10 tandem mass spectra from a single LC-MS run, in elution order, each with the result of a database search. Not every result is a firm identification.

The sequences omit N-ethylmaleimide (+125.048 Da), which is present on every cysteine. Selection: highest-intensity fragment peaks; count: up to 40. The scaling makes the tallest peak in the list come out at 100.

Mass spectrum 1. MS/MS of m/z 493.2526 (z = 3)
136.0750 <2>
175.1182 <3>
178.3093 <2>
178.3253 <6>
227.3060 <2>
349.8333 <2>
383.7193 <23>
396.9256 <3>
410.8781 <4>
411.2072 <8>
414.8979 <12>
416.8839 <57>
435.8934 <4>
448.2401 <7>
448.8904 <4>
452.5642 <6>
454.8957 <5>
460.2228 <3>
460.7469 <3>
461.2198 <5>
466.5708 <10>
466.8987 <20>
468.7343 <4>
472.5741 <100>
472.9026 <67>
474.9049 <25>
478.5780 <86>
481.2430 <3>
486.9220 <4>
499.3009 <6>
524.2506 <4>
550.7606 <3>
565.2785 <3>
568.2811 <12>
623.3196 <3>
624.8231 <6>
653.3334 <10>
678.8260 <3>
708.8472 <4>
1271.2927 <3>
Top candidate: QTLAQQERPVQR + an aluminium ion in place of three protons (+23.958 Da) (site open), tentative, 40%
Assignments:
175.12,y1
416.88,y10+++
460.22,y7-NH3++
468.73,y7++
499.30,y4
524.25,y8-NH3++
568.28,y9++
624.82,y10++
653.33,b6-NH3

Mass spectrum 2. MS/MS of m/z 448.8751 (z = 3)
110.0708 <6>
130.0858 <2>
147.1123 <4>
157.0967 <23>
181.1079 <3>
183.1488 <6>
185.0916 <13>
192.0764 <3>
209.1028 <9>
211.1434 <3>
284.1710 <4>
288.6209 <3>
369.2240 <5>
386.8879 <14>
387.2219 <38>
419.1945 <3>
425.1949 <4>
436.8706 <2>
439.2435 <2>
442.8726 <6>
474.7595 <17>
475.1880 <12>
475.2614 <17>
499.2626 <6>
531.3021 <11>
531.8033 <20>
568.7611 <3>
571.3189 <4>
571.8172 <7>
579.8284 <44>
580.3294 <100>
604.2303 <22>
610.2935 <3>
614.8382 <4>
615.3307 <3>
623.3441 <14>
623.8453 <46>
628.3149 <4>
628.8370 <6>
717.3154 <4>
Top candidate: AHLEELESQHK and an aluminium ion in place of three protons (+23.958 Da), position not fixed by the fragments, fairly confident, 90%
Assignments:
110.07,imm H
130.09,y1-NH3
147.11,y1
181.11,a2
209.10,b2
284.17,y2
425.19,y10+++
442.87,precursor-H2O+++
475.19,b4
499.26,y4
568.76,y9++
604.23,b5
610.29,y5-H2O
717.32,b6

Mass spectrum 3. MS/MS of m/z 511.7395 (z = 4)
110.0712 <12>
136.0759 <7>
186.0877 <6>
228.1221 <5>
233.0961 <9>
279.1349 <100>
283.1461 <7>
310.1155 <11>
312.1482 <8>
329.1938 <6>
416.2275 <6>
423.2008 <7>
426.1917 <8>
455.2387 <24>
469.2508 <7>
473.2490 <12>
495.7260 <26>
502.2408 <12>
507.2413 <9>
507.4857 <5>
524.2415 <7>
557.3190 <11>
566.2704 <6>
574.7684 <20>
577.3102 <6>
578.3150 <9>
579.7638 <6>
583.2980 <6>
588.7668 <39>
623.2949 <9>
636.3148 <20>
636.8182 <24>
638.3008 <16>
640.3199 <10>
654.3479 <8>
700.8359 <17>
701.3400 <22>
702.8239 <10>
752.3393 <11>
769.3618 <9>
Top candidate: no reliable match

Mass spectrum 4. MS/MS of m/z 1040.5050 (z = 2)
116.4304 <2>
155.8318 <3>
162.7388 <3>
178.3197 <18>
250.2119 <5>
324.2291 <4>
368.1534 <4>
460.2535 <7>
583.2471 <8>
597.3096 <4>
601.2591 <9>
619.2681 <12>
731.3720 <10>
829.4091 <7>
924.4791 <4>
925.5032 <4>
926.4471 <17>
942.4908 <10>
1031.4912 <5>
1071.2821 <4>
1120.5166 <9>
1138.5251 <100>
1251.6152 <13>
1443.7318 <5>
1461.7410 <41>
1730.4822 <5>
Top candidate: AASSSSGAPLLPN(+0.98)GSNAHGAAGGK, fairly confident, 90%
Assignments:
324.23,int(PLL)
460.25,y6
597.31,y7
601.26,b8-H2O
619.27,b8
731.37,y16++
829.41,b10
924.48,b11-H2O
926.45,y11
942.49,b11
1031.49,precursor-H2O++
1120.52,y13-H2O
1138.53,y13
1251.62,y14
1443.73,y16-H2O
1461.74,y16

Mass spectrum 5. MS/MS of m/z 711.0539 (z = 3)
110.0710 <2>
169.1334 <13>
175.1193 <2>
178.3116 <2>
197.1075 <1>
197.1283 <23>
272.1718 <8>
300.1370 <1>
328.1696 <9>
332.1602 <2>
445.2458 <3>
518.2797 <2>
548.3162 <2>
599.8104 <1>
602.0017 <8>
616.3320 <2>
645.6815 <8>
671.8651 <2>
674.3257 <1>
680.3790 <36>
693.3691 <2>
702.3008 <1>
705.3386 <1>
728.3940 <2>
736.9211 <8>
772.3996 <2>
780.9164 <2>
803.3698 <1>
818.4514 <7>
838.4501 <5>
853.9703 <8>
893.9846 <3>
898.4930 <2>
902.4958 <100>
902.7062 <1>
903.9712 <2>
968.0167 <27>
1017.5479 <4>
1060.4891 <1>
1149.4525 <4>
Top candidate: PVMPAYLPPPRPAENTRPK, fairly confident, 90%
Assignments:
169.13,a2
197.13,b2
300.14,int(MPA)
328.17,b3
332.16,int(PAY)
445.25,int(PAYL)
602.00,y16+++
645.68,y17+++
671.87,y12-NH3++
680.38,y12++
736.92,y13++
772.40,b7
818.45,y14++
853.97,y15++
893.98,y16-NH3++
902.50,y16++
968.02,y17++
1017.55,y18++

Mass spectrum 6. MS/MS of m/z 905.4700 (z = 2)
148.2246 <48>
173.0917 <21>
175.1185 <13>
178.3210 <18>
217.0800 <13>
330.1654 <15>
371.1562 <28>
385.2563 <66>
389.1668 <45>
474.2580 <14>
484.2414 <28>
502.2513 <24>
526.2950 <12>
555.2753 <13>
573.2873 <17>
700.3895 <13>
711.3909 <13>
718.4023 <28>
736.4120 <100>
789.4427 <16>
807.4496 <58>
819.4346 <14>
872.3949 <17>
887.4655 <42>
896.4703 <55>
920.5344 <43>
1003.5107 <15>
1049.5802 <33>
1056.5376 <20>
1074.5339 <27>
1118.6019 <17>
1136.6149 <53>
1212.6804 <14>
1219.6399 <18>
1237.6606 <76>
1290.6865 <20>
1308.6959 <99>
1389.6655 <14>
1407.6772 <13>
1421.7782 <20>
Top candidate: TASEIATSELAPTH(+15.99)PIR, leaning, 65%; or TASEIATSELAP(+15.99)THPIR, doubtful, 10%
Assignments (first sequence):
173.09,b2
175.12,y1
330.17,int(SEI)
371.16,b4-H2O
385.26,y3
389.17,b4
474.26,a5
484.24,b5-H2O
502.25,b5
555.28,b6-H2O
573.29,b6
711.39,y13++
718.40,y6-H2O
736.41,y6
789.44,y7-H2O
807.45,y7
819.43,y15++
872.39,b9-H2O
896.47,precursor-H2O++
920.53,y8
1003.51,b10
1049.58,y9
1056.54,b11-H2O
1074.53,b11
1118.60,y10-H2O
1136.61,y10
1219.64,y11-H2O
1237.66,y11
1290.69,y12-H2O
1308.70,y12
1407.68,b14-H2O
1421.78,y13

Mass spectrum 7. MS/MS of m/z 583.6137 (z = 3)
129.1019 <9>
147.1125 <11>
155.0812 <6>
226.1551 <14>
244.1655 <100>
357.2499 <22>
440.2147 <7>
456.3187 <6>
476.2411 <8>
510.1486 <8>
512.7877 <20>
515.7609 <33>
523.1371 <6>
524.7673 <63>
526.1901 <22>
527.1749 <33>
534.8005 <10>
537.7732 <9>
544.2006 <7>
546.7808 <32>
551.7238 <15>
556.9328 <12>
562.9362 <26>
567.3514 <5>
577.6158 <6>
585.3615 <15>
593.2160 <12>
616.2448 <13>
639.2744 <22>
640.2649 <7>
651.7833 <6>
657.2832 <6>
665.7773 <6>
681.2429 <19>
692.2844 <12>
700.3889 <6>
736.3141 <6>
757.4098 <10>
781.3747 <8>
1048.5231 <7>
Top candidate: QGENDIPGLTDEVLPK plus an aluminium ion in place of three protons (+23.958 Da), site not determined, tentative, 40%
Assignments:
129.10,y1-H2O
147.11,y1
226.16,y2-H2O
244.17,y2
357.25,y3
456.32,y4
534.80,y10++
567.35,y5-H2O
577.62,precursor-H2O+++
585.36,y5
681.24,b6
700.39,y6

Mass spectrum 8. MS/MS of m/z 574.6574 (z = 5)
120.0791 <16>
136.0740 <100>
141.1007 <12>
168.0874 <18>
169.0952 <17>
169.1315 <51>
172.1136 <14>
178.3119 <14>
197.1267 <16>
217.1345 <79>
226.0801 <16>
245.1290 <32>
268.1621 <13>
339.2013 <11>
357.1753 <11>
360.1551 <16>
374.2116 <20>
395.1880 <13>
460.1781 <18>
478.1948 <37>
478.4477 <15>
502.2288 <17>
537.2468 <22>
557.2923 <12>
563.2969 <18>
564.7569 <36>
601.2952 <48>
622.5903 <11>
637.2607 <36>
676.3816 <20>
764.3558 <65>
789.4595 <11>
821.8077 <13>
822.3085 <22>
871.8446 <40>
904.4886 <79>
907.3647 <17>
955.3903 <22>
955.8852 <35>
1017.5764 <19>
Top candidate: MLGAEVYPVPAVAFENPENYNHQAR, carrying an iron(III) ion in place of three protons (+52.911 Da) at an undetermined site, tentative, 40%
Assignments:
120.08,imm F
136.07,imm Y
141.10,int(PA-CO)
169.10,int(PA)
169.13,int(PV-CO)
197.13,int(PV)
217.13,a2
245.13,b2
268.16,int(VPA)
339.20,int(PAVA)
357.18,int(GAEV)
374.21,y3
502.23,b5
564.76,y9++
601.30,b6
637.26,y16+++
764.36,b7
821.81,y13++
822.31,y13++ isotope
955.39,y16++
955.89,y16++ isotope

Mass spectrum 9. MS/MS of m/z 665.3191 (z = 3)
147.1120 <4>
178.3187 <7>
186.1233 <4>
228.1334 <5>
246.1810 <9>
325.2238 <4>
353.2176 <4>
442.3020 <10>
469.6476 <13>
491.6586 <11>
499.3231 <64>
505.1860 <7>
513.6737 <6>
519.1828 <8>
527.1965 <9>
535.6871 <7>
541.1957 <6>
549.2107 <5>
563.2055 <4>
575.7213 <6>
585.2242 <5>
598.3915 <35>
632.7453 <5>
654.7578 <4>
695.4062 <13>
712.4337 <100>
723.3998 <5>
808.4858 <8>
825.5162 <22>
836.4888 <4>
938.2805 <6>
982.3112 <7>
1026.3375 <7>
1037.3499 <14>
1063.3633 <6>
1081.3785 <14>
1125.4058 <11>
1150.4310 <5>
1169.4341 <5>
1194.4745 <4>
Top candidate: GAPTTFTPEDVLNVGPVVK with an iron(III) ion in place of three protons (+52.911 Da); the site is not settled, tentative, 40%
Assignments:
147.11,y1
228.13,int(LN)
246.18,y2
353.22,int(VGPV)
442.30,y4
499.32,y5
598.39,y6
695.41,y7-NH3
712.43,y7
808.49,y8-NH3
825.52,y8
1169.43,b11

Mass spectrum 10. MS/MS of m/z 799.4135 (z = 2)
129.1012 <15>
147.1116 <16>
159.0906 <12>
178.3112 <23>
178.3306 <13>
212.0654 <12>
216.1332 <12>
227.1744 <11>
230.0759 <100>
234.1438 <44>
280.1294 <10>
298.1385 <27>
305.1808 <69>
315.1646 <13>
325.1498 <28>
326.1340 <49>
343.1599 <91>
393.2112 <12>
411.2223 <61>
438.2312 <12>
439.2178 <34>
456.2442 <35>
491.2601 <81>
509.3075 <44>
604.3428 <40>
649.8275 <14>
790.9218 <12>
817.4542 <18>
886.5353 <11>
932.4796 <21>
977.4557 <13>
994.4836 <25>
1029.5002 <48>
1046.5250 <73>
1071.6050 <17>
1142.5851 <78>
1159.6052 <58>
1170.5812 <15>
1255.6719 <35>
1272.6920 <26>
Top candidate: DNLLIN(-17.03)DNVLWASK, leaning, 65%
Assignments:
129.10,y1-H2O
147.11,y1
159.09,imm W
212.07,b2-H2O
216.13,y2-H2O
227.17,int(LL)
230.08,b2
234.14,y2
305.18,y3
315.16,a3
325.15,b3-H2O
326.13,b3-NH3
343.16,b3
438.23,b4-H2O
439.22,b4-NH3
456.24,b4
491.26,y4
604.34,y5
817.45,y7
932.48,y8
977.46,b9-NH3
994.48,b9
1029.50,y9
1142.59,y10
1255.67,y11

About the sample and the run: Species in the dataset: Yarrowia lipolytica and Rhodotorula toruloides. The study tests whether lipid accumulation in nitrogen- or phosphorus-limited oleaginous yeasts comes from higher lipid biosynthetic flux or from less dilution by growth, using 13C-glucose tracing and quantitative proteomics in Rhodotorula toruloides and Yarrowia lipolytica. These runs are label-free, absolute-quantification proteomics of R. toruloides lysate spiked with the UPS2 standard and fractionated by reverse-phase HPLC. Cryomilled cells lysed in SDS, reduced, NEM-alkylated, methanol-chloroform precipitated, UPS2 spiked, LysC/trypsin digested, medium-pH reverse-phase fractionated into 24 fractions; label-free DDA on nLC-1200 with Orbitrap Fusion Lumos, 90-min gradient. Digestion enzyme: trypsin. Dissociation method: HCD.